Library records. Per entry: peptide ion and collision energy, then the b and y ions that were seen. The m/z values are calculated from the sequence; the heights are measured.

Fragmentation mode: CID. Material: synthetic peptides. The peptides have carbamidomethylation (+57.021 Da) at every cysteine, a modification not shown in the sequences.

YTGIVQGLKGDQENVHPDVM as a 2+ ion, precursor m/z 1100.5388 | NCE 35
435.224 3 b4
461.206 26 y4
534.292 3 b5
598.265 16 y5
662.351 6 b6
697.334 3 y6
719.372 2 b7
741.356 1 y13++
752.376 3 b14++
769.867 1 y14++
801.910 8 b15++
811.377 9 y7
832.456 14 b8
833.896 7 y15++
870.439 100 b16++
883.431 12 y16++
918.966 3 b17++
940.419 7 y8
960.551 9 b9
968.483 25 y18++
976.479 95 b18++
1017.573 17 b10
1019.007 7 y19++
1026.013 90 b19++
1068.478 21 y9
1132.600 30 b11
1183.505 5 y10
1240.526 46 y11
1260.658 5 b12
1368.621 24 y12
1389.701 12 b13
1481.705 4 y13
1503.744 6 b14
1538.727 20 y14
1602.812 33 b15
1666.785 3 y15
1739.871 51 b16
1765.854 4 y16

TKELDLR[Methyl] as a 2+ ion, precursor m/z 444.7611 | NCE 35
189.135 2 y1
230.150 21 b2
302.219 100 y2
359.193 13 b3
394.237 8 y6++
417.246 9 y3
472.277 4 b4
530.330 22 y4
587.304 71 b5
659.372 91 y5
700.388 1 b6

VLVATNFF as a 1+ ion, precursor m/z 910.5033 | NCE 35
313.155 2 y2
383.265 3 b4
427.198 5 y3
484.313 7 b5
528.245 14 y4
598.356 19 b6
599.282 15 y5
698.351 18 y6
745.424 100 b7
811.435 2 y7

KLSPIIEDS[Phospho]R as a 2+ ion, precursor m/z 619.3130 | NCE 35
175.119 2 y1
242.186 18 b2
270.181 2 b5++
329.218 29 b3
342.117 41 y2
391.245 11 b7++
406.681 8 y6++
426.271 1 b4
448.758 1 b8++
455.208 12 y7++
457.144 63 y3
498.724 8 y8++
532.257 3 b9++
539.355 16 b5
555.266 19 y9++
586.187 15 y4
652.439 24 b6
699.271 22 y5
781.482 100 b7
812.355 29 y6
896.509 90 b8
909.408 50 y7
996.440 46 y8
1063.507 4 b9
1109.524 27 y9

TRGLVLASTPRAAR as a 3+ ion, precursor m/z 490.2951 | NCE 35
158.092 3 b3++
175.119 15 y1
214.634 4 b4++
237.151 2 y4++
246.156 2 y2
258.156 9 b2
264.169 2 b5++
285.677 13 y5++
315.178 2 b3
317.193 7 y3
320.711 4 b6++
336.201 3 y6++
356.229 3 b7++
379.717 4 y7++
399.745 4 b8++
415.236 17 y8++
428.262 16 b4
450.269 4 b9++
471.778 35 y9++
473.294 27 y4
498.795 1 b10++
521.312 21 y10++
527.330 30 b5
570.347 8 y5
576.846 11 b11++
577.854 19 y11++
606.365 100 y12++
612.365 17 b12++
640.414 37 b6
647.883 36 b13++
671.395 4 y6
684.415 2 y13++
711.451 19 b7
758.427 3 y7
798.483 7 b8
829.464 2 y8
899.531 5 b9

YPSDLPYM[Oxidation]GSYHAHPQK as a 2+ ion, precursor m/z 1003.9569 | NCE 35
372.224 47 y3
463.182 20 b4
484.241 2 y8++
509.283 11 y4
576.266 31 b5
580.320 9 y5
586.269 3 y10++
667.801 6 y11++
673.319 4 b6
714.300 1 b12++
716.327 43 y12++
717.379 21 y6
749.819 2 b13++
772.869 92 y13++
818.348 14 b14++
830.383 26 y14++
836.383 5 b7
866.875 2 b15++
873.899 58 y15++
880.442 9 y7
922.425 18 y16++
930.904 27 b16++
967.474 6 y8
983.418 6 b8
1024.496 28 y9
1040.439 2 b9
1127.471 2 b10
1171.531 12 y10
1290.535 3 b11
1334.595 5 y11
1427.594 11 b12
1431.647 100 y12
1498.631 19 b13
1544.731 17 y13
1635.690 65 b14
1659.758 2 y14
1746.790 4 y15

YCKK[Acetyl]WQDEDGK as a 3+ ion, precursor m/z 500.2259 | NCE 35
147.113 1 y1
204.134 26 y2
311.655 1 b4++
319.161 3 y3
324.101 11 b2
404.694 7 b5++
439.188 3 y7++
448.204 7 y4
452.196 2 b3
468.723 6 b6++
524.241 2 y8++
526.237 10 b7++
563.231 20 y5
588.288 35 y9++
590.758 2 b8++
622.302 5 b4
648.272 100 b9++
668.304 46 y10++
676.782 3 b10++
691.289 8 y6
808.381 5 b5
877.369 1 y7
936.440 3 b6
1047.474 2 y8

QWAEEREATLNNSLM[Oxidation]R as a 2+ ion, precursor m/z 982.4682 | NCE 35
660.838 14 y11++
725.359 36 y12++
825.399 7 y14++
918.439 21 y15++
929.411 7 b7
964.488 100 y8
1035.525 7 y9

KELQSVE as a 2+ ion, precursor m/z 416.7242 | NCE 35
148.060 36 y1
247.129 5 y2
258.145 1 b2
334.161 30 y3
343.198 11 b6++
371.229 7 b3
462.219 7 y4
499.287 21 b4
575.304 3 y5
586.320 8 b5
685.388 100 b6

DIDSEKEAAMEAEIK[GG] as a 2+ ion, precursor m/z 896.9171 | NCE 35
261.156 33 y1
344.145 2 b3
374.240 52 y2
431.177 2 b4
453.223 1 y7++
503.282 14 y3
545.740 4 b10++
553.263 1 y9++
560.220 7 b5
574.320 40 y4
610.261 8 b11++
617.311 5 y10++
645.780 11 b12++
681.832 2 y11++
688.315 9 b6
703.362 31 y5
710.301 6 b13++
725.348 17 y12++
766.843 4 b14++
782.862 21 y13++
817.357 18 b7
834.403 46 y6
888.395 30 b8
905.440 10 y7
959.432 33 b9
976.477 13 y8
1090.472 46 b10
1105.519 13 y9
1219.515 50 b11
1233.614 12 y10
1290.552 35 b12
1362.657 3 y11
1419.594 63 b13
1449.689 3 y12
1532.678 100 b14
1564.716 2 y13